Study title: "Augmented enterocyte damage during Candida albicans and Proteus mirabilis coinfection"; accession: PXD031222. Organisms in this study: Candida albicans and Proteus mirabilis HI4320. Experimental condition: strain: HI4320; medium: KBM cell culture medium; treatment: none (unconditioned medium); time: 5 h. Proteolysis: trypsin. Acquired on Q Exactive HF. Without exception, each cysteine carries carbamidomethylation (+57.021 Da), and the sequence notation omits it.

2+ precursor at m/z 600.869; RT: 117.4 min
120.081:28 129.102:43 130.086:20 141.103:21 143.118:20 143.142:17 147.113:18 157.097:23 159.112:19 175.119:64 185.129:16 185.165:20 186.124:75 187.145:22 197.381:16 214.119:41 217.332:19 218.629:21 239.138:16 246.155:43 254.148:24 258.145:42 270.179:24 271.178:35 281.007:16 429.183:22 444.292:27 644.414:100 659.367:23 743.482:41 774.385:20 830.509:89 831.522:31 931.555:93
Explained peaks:
175.12	y1+ +R
444.29	y4+ +GVI
644.41	y6+ +SL
743.48	y7+ +V
830.51	y8+ +S
931.56	y9+ +T
157.10	b2+ +VG
270.18	b3+ +L
271.18	y2-NH3+
129.10	a2+
258.15	int. SLG
Plausible peptides:
1) VGLTSVSLGVIR [99%]
Mods: none | Formula: C53H97N15O16 | Matched intensity: 51% | Backbone bonds with an ion: 7 of 11 | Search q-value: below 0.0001 | Source protein: Phosphate acetyltransferase (pta, B4EZE0) | Species: Proteus mirabilis | Measured neutral mass: 1199.723 Da